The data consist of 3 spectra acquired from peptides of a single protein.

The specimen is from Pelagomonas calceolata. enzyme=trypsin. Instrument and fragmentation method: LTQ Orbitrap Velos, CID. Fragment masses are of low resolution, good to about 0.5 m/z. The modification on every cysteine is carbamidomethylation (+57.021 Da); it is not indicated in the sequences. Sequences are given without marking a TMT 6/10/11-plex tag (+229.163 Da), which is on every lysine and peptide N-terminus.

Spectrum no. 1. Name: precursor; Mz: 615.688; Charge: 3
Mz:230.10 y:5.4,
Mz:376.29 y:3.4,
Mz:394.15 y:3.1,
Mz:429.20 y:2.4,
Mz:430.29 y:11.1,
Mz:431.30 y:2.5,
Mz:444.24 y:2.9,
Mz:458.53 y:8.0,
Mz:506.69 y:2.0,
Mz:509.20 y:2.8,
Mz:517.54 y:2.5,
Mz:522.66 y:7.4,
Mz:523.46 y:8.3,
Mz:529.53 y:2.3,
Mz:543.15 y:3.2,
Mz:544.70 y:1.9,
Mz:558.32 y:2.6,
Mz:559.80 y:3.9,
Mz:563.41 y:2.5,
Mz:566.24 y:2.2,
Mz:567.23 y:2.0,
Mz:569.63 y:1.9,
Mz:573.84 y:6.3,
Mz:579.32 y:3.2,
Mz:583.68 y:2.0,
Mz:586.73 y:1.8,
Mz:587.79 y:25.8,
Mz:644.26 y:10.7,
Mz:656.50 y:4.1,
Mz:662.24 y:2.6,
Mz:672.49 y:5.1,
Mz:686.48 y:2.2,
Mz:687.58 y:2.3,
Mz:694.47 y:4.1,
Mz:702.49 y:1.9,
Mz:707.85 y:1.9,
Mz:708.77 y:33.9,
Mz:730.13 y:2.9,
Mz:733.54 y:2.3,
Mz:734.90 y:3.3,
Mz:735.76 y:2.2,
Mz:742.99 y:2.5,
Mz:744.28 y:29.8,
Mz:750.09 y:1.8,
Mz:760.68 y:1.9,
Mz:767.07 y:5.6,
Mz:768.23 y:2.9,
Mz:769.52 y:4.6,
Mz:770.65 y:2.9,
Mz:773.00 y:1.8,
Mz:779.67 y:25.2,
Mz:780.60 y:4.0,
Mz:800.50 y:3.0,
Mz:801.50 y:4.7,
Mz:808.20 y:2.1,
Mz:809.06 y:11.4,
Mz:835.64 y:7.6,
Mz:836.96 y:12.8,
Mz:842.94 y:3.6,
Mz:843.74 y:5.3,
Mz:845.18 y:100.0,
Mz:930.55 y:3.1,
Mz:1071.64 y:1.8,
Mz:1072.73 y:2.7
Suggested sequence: GAAKEEELEAALR - 99%
Fragment assignments:
Mz:230.10 y:5.4 ion:unknown,
Mz:376.29 y:3.4 ion:unknown,
Mz:394.15 y:3.1 ion:unknown,
Mz:429.20 y:2.4 ion:b3,
Mz:430.29 y:11.1 ion:y4,
Mz:431.30 y:2.5 ion:y4 13C,
Mz:444.24 y:2.9 ion:unknown,
Mz:458.53 y:8.0 ion:b5^2,
Mz:506.69 y:2.0 ion:unknown,
Mz:509.20 y:2.8 ion:unknown,
Mz:517.54 y:2.5 ion:unknown,
Mz:522.66 y:7.4 ion:unknown,
Mz:523.46 y:8.3 ion:unknown,
Mz:529.53 y:2.3 ion:unknown,
Mz:543.15 y:3.2 ion:unknown,
Mz:544.70 y:1.9 ion:unknown,
Mz:558.32 y:2.6 ion:unknown,
Mz:559.80 y:3.9 ion:unknown,
Mz:563.41 y:2.5 ion:unknown,
Mz:566.24 y:2.2 ion:unknown,
Mz:567.23 y:2.0 ion:unknown,
Mz:569.63 y:1.9 ion:unknown,
Mz:573.84 y:6.3 ion:unknown,
Mz:579.32 y:3.2 ion:unknown,
Mz:583.68 y:2.0 ion:unknown,
Mz:586.73 y:1.8 ion:unknown,
Mz:587.79 y:25.8 ion:b7^2,
Mz:644.26 y:10.7 ion:b8^2,
Mz:656.50 y:4.1 ion:unknown,
Mz:662.24 y:2.6 ion:unknown,
Mz:672.49 y:5.1 ion:y6,
Mz:686.48 y:2.2 ion:unknown,
Mz:687.58 y:2.3 ion:unknown,
Mz:694.47 y:4.1 ion:unknown,
Mz:702.49 y:1.9 ion:unknown,
Mz:707.85 y:1.9 ion:unknown,
Mz:708.77 y:33.9 ion:b9^2 or y10^2,
Mz:730.13 y:2.9 ion:unknown,
Mz:733.54 y:2.3 ion:unknown,
Mz:734.90 y:3.3 ion:unknown,
Mz:735.76 y:2.2 ion:unknown,
Mz:742.99 y:2.5 ion:unknown,
Mz:744.28 y:29.8 ion:b10^2 or y11^2,
Mz:750.09 y:1.8 ion:unknown,
Mz:760.68 y:1.9 ion:unknown,
Mz:767.07 y:5.6 ion:unknown,
Mz:768.23 y:2.9 ion:unknown,
Mz:769.52 y:4.6 ion:b4-NH3,
Mz:770.65 y:2.9 ion:b4-NH3 13C,
Mz:773.00 y:1.8 ion:unknown,
Mz:779.67 y:25.2 ion:b11^2,
Mz:780.60 y:4.0 ion:unknown,
Mz:800.50 y:3.0 ion:unknown,
Mz:801.50 y:4.7 ion:y7,
Mz:808.20 y:2.1 ion:unknown,
Mz:809.06 y:11.4 ion:unknown,
Mz:835.64 y:7.6 ion:unknown,
Mz:836.96 y:12.8 ion:unknown,
Mz:842.94 y:3.6 ion:unknown,
Mz:843.74 y:5.3 ion:unknown,
Mz:845.18 y:100.0 ion:unknown,
Mz:930.55 y:3.1 ion:y8,
Mz:1071.64 y:1.8 ion:unknown,
Mz:1072.73 y:2.7 ion:unknown

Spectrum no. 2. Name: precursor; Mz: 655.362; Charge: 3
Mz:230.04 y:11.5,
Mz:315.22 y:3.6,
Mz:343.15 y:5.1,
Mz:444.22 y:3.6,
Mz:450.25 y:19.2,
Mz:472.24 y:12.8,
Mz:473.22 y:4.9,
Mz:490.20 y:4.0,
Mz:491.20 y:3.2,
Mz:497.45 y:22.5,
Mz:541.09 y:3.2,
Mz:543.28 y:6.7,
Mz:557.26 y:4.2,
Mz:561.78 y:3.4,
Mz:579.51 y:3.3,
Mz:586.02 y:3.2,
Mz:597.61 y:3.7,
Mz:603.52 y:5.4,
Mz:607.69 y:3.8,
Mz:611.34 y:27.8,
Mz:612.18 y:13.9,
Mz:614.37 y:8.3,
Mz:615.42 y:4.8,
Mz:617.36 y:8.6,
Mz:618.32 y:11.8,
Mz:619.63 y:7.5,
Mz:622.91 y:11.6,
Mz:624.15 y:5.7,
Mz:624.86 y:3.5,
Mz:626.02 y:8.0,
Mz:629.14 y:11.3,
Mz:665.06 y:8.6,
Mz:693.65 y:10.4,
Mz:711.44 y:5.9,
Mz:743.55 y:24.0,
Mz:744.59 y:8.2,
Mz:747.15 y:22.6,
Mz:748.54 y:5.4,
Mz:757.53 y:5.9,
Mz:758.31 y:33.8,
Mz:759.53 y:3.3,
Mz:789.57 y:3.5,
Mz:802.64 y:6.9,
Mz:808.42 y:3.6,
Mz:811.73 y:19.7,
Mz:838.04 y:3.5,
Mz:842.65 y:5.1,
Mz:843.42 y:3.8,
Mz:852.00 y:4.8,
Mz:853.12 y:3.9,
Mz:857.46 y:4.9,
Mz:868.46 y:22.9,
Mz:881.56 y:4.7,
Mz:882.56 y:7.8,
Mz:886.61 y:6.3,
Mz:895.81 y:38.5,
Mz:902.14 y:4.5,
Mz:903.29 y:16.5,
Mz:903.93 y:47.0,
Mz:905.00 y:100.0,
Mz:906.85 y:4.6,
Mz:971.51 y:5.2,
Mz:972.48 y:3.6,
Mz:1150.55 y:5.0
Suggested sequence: LEAAEVEKGETSSR - 99%
Fragment assignments:
Mz:230.04 y:11.5 ion:unknown,
Mz:315.22 y:3.6 ion:a1,
Mz:343.15 y:5.1 ion:b1,
Mz:444.22 y:3.6 ion:a2,
Mz:450.25 y:19.2 ion:y4,
Mz:472.24 y:12.8 ion:b2,
Mz:473.22 y:4.9 ion:b2 13C,
Mz:490.20 y:4.0 ion:unknown,
Mz:491.20 y:3.2 ion:unknown,
Mz:497.45 y:22.5 ion:y7^2,
Mz:541.09 y:3.2 ion:unknown,
Mz:543.28 y:6.7 ion:b3,
Mz:557.26 y:4.2 ion:unknown,
Mz:561.78 y:3.4 ion:y8^2,
Mz:579.51 y:3.3 ion:unknown,
Mz:586.02 y:3.2 ion:unknown,
Mz:597.61 y:3.7 ion:unknown,
Mz:603.52 y:5.4 ion:unknown,
Mz:607.69 y:3.8 ion:unknown,
Mz:611.34 y:27.8 ion:y9^2,
Mz:612.18 y:13.9 ion:unknown,
Mz:614.37 y:8.3 ion:b4,
Mz:615.42 y:4.8 ion:unknown,
Mz:617.36 y:8.6 ion:unknown,
Mz:618.32 y:11.8 ion:y6-H2O,
Mz:619.63 y:7.5 ion:unknown,
Mz:622.91 y:11.6 ion:unknown,
Mz:624.15 y:5.7 ion:unknown,
Mz:624.86 y:3.5 ion:unknown,
Mz:626.02 y:8.0 ion:unknown,
Mz:629.14 y:11.3 ion:unknown,
Mz:665.06 y:8.6 ion:b8^2,
Mz:693.65 y:10.4 ion:b9^2,
Mz:711.44 y:5.9 ion:y11^2,
Mz:743.55 y:24.0 ion:b5,
Mz:744.59 y:8.2 ion:b5 13C,
Mz:747.15 y:22.6 ion:y12^2,
Mz:748.54 y:5.4 ion:unknown,
Mz:757.53 y:5.9 ion:unknown,
Mz:758.31 y:33.8 ion:b10^2,
Mz:759.53 y:3.3 ion:unknown,
Mz:789.57 y:3.5 ion:unknown,
Mz:802.64 y:6.9 ion:unknown,
Mz:808.42 y:3.6 ion:b11^2,
Mz:811.73 y:19.7 ion:y13^2,
Mz:838.04 y:3.5 ion:unknown,
Mz:842.65 y:5.1 ion:b6,
Mz:843.42 y:3.8 ion:unknown,
Mz:852.00 y:4.8 ion:b12^2,
Mz:853.12 y:3.9 ion:unknown,
Mz:857.46 y:4.9 ion:unknown,
Mz:868.46 y:22.9 ion:unknown,
Mz:881.56 y:4.7 ion:unknown,
Mz:882.56 y:7.8 ion:unknown,
Mz:886.61 y:6.3 ion:unknown,
Mz:895.81 y:38.5 ion:b13^2,
Mz:902.14 y:4.5 ion:unknown,
Mz:903.29 y:16.5 ion:unknown,
Mz:903.93 y:47.0 ion:unknown,
Mz:905.00 y:100.0 ion:unknown,
Mz:906.85 y:4.6 ion:unknown,
Mz:971.51 y:5.2 ion:b7,
Mz:972.48 y:3.6 ion:b7 13C,
Mz:1150.55 y:5.0 ion:unknown

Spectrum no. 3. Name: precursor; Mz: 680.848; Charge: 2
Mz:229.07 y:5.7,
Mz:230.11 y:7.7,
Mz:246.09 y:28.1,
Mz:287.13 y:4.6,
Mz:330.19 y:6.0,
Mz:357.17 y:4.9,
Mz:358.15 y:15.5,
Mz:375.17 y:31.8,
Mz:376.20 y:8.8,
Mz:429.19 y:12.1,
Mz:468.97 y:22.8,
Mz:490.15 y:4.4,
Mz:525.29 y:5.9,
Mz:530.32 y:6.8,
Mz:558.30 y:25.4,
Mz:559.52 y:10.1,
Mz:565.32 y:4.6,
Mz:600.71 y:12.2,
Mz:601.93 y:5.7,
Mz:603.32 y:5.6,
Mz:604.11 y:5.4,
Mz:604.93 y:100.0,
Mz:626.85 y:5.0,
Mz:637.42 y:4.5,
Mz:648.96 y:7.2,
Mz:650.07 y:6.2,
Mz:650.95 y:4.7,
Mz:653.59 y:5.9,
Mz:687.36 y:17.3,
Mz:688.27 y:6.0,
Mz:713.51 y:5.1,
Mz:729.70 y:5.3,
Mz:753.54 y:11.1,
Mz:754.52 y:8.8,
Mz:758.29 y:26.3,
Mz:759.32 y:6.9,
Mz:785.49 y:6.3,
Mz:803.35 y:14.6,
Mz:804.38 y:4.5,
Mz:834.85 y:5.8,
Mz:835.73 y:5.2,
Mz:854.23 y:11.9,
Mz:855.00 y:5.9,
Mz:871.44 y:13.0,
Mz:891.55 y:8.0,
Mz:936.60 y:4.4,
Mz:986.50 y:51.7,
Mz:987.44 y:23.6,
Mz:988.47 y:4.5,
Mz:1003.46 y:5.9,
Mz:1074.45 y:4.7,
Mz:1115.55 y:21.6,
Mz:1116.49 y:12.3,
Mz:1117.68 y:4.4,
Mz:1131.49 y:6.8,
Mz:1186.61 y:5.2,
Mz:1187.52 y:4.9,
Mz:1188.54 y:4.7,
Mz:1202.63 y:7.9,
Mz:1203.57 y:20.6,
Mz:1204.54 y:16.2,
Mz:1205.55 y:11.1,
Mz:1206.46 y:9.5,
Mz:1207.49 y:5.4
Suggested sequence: GAAEEALDEAR - 99%
Fragment assignments:
Mz:229.07 y:5.7 ion:y2-NH3,
Mz:230.11 y:7.7 ion:unknown,
Mz:246.09 y:28.1 ion:y2,
Mz:287.13 y:4.6 ion:b1,
Mz:330.19 y:6.0 ion:a2,
Mz:357.17 y:4.9 ion:y3-H2O,
Mz:358.15 y:15.5 ion:b2,
Mz:375.17 y:31.8 ion:y3,
Mz:376.20 y:8.8 ion:y3 13C,
Mz:429.19 y:12.1 ion:b3,
Mz:468.97 y:22.8 ion:unknown,
Mz:490.15 y:4.4 ion:y4,
Mz:525.29 y:5.9 ion:unknown,
Mz:530.32 y:6.8 ion:a4,
Mz:558.30 y:25.4 ion:b4,
Mz:559.52 y:10.1 ion:unknown,
Mz:565.32 y:4.6 ion:unknown,
Mz:600.71 y:12.2 ion:unknown,
Mz:601.93 y:5.7 ion:unknown,
Mz:603.32 y:5.6 ion:y5,
Mz:604.11 y:5.4 ion:unknown,
Mz:604.93 y:100.0 ion:unknown,
Mz:626.85 y:5.0 ion:unknown,
Mz:637.42 y:4.5 ion:unknown,
Mz:648.96 y:7.2 ion:unknown,
Mz:650.07 y:6.2 ion:unknown,
Mz:650.95 y:4.7 ion:unknown,
Mz:653.59 y:5.9 ion:unknown,
Mz:687.36 y:17.3 ion:b5,
Mz:688.27 y:6.0 ion:b5 13C,
Mz:713.51 y:5.1 ion:unknown,
Mz:729.70 y:5.3 ion:unknown,
Mz:753.54 y:11.1 ion:unknown,
Mz:754.52 y:8.8 ion:unknown,
Mz:758.29 y:26.3 ion:b6,
Mz:759.32 y:6.9 ion:b6 13C,
Mz:785.49 y:6.3 ion:unknown,
Mz:803.35 y:14.6 ion:y7,
Mz:804.38 y:4.5 ion:y7 13C,
Mz:834.85 y:5.8 ion:unknown,
Mz:835.73 y:5.2 ion:unknown,
Mz:854.23 y:11.9 ion:unknown,
Mz:855.00 y:5.9 ion:unknown,
Mz:871.44 y:13.0 ion:b7,
Mz:891.55 y:8.0 ion:unknown,
Mz:936.60 y:4.4 ion:unknown,
Mz:986.50 y:51.7 ion:b8,
Mz:987.44 y:23.6 ion:b8 13C,
Mz:988.47 y:4.5 ion:unknown,
Mz:1003.46 y:5.9 ion:y9,
Mz:1074.45 y:4.7 ion:y10,
Mz:1115.55 y:21.6 ion:b9,
Mz:1116.49 y:12.3 ion:b9 13C,
Mz:1117.68 y:4.4 ion:unknown,
Mz:1131.49 y:6.8 ion:unknown,
Mz:1186.61 y:5.2 ion:b10,
Mz:1187.52 y:4.9 ion:b10 13C,
Mz:1188.54 y:4.7 ion:unknown,
Mz:1202.63 y:7.9 ion:unknown,
Mz:1203.57 y:20.6 ion:unknown,
Mz:1204.54 y:16.2 ion:unknown,
Mz:1205.55 y:11.1 ion:unknown,
Mz:1206.46 y:9.5 ion:unknown,
Mz:1207.49 y:5.4 ion:unknown

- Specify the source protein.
  GB1/RHD3-type G domain-containing protein (PECAL_3P25230, A0A8J2WYD6).

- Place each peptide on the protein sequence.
  LEAAEVEKGETSSR (608-621), GAAEEALDEAR (735-745), GAAKEEELEAALR (762-774).

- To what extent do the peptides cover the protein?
  The sequence coverage is 38 of 1107 residues, equal to 3%.